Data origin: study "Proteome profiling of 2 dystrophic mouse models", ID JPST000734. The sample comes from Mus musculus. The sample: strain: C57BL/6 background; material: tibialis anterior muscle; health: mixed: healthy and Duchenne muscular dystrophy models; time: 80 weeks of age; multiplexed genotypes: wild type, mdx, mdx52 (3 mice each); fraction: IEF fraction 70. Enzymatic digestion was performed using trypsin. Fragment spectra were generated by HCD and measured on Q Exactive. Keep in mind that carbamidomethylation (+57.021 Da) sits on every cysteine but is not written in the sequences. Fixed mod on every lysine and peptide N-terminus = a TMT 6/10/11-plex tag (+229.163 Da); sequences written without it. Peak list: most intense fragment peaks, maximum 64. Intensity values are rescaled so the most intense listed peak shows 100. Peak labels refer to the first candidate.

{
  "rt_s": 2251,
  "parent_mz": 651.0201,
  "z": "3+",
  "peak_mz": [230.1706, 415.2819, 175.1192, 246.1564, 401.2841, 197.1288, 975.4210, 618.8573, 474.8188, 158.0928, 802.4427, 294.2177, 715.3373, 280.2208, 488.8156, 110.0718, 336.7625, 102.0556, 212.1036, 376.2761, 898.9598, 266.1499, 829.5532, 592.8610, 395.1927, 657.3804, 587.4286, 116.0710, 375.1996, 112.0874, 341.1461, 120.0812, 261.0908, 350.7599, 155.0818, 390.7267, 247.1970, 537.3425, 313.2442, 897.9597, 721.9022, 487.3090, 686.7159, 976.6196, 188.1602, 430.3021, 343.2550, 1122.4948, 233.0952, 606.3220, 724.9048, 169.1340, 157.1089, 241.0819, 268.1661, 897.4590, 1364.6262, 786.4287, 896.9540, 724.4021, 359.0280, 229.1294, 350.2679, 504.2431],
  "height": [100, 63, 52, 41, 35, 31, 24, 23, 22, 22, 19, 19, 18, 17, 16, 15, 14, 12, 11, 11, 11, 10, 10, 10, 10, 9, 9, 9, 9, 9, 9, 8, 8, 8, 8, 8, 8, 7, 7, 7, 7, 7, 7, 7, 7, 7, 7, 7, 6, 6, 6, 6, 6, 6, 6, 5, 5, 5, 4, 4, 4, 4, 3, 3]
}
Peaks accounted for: 102.0556 = immonium E | 112.0874 = immonium R-NH3 | 120.0812 = immonium F | 157.1089 = y1-H2O | 158.0928 = y1-NH3 | 175.1192 = y1 | 212.1036 = int(PN) | 229.1294 = y2-NH3 | 230.1706 = tag ion | 233.0952 = int(PM[Dioxidation]-CO) | 246.1564 = y2 | 261.0908 = int(PM[Dioxidation]) | 294.2177 = b1^2 | 341.1461 = int(PNE) | 350.7599 = b2^2 | 375.1996 = y3 | 415.2819 = b3^2 | 488.8156 = b4^2 | 504.2431 = y4 | 537.3425 = b5^2 | 587.4286 = b1 | 618.8573 = b6^2 | 715.3373 = y6 | 724.4021 = b8^2 | 724.9048 = b8^2 iso1 | 829.5532 = b3 | 975.4210 = y8 | 976.6196 = b4 | 1122.4948 = y9 | 1364.6262 = y11
Assignment: KIEFPM[Dioxidation]PNEEAR
How sure: 0.90
Calculated monoisotopic mass: 1950.0286 Da | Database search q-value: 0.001 | Protein match: 26S proteasome regulatory subunit 6A (Psmc3, O88685) | Protein positions: 354-365 | Species: Mus musculus | Observed mass: 1950.038 Da | Order taken from the database: P7-N8